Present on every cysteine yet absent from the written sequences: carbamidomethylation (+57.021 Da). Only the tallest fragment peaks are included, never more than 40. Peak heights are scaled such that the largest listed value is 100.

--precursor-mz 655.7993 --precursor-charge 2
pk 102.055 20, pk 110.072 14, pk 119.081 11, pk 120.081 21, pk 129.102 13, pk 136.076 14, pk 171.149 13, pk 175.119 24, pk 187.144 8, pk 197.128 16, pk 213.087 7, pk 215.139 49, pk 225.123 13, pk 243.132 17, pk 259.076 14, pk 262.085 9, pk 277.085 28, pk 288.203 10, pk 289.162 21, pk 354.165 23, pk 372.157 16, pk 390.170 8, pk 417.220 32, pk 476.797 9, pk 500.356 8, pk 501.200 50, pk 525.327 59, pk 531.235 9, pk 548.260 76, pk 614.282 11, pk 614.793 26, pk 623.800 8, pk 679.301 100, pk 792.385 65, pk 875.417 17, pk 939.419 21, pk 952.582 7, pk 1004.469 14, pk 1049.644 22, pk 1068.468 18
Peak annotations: a1 (102.06), y1 (175.12), a2 (215.14), b2-H2O (225.12), b2 (243.13), EM(+15.99)-H2O internal (259.08), EM(+15.99) internal (277.09), y2 (289.16), b3-H2O (354.17), LEM(+15.99)-H2O internal (372.16), LEM(+15.99) internal (390.17), y3 (417.22), b4-H2O (501.20), y4-NH3 (531.24), y4 (548.26), b5-H2O (614.28), p-CH4SO²⁺ (623.80), y5 (679.30), y6 (792.39), y7-CH4SO (875.42), y7 (939.42), y8-CH4SO (1004.47), y8 (1068.47)
Suggested sequence: ELEM(+15.99)LMMQNR
Reliability: 99%
Alternatives: none
Share of listed intensity explained: 71% | Bond coverage: 8 of 9 | Observed mass: 1309.584 Da | Order not shown by the fragments: E1-L2

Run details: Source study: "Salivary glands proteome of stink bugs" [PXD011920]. Recorded for this sample: material: salivary glands (mature females); extract: soluble protein, trypsin digest. The digesting enzyme was trypsin. What were the spectra measured on? Q Exactive Plus.